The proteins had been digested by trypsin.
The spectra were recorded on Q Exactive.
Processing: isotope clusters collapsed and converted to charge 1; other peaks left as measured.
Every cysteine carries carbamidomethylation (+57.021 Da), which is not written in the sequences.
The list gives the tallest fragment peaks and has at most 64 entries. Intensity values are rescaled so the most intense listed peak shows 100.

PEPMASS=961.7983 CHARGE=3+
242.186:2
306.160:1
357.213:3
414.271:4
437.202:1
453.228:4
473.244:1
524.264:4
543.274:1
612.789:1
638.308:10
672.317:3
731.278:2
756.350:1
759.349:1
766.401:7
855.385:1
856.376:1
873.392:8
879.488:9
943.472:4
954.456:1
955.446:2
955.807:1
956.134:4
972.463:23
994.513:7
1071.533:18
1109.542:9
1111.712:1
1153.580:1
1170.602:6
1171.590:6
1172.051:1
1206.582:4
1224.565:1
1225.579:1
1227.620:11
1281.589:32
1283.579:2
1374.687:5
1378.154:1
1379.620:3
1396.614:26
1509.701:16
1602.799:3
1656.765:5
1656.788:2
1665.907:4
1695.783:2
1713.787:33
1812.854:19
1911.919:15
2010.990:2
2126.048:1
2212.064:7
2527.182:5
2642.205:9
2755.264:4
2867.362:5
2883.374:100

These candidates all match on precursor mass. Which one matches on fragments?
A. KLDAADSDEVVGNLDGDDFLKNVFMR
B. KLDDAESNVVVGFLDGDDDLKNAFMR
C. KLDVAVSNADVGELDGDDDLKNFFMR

B (KLDDAESNVVVGFLDGDDDLKNAFMR). Count of matched b and y ions: 9 for A, 37 for B and 8 for C.

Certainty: secure
Matched peaks: y2 306.160, y3 453.228, y4 524.264, y5 638.308, y6 766.401, y7 879.488, y8 994.513, y9 1109.542, y10 1224.565, y10²⁺ 612.789, y11 1281.589, y12 1396.614, y13 1509.701, y14 1656.765, y15 1713.787, y16 1812.854, y17 1911.919, y18 2010.990, y20 2212.064, y22²⁺ 1206.582, y23 2527.182, y24 2642.205, y25 2755.264, y25²⁺ 1378.154, b2 242.186, b3 357.213, b5 543.274, b6 672.317, b7 759.349, b8 873.392, b8²⁺ 437.202, b9 972.463, b10 1071.533, b11 1170.602, b12 1227.620, b13 1374.687, b15 1602.799, y15-H2O 1695.783, b8-H2O 855.385, b8-NH3 856.376, b9-H2O 954.456, b9-NH3 955.446, b11-NH3 1153.580, b22-NH3²⁺ 1172.051, precursor 2883.374, y10 13C 1225.579